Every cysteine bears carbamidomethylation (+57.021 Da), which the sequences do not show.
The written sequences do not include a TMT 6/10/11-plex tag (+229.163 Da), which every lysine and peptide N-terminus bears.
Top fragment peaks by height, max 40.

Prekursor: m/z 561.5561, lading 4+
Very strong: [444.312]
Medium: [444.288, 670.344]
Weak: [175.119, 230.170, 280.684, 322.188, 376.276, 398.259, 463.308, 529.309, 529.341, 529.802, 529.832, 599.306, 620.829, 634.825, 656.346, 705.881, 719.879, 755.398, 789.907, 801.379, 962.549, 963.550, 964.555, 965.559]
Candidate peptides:
- GEAAAERPGEAAVASSPSK - 0.90
Mods: only the fixed ones
Formula: C89[13C]8H161N25[15N]2O33
Calculated mass: 2242.1959 Da
Error: -0.3 ppm
Intensity explained: 25%
Bonds covered: 8 of 18
Protein: Myristoylated alanine-rich C-kinase substrate (Marcks, P30009)
Organism: Rattus norvegicus
Neutral mass: 2242.195 Da
Peak identities:
b12^2+	670.344
tag ion	230.170
y2	463.308
y1	376.276
b13^2+	719.879
b11^2+	634.825
y3^2+	280.684
b14^2+	755.398
b15-H2O^2+	789.907
b10^2+	599.306

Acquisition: Organism: Rattus norvegicus. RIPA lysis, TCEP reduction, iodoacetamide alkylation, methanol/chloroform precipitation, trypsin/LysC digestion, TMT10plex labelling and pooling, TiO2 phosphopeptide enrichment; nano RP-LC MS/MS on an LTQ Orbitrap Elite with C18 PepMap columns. Digestion protease: trypsin. Instrument used: LTQ Orbitrap Elite.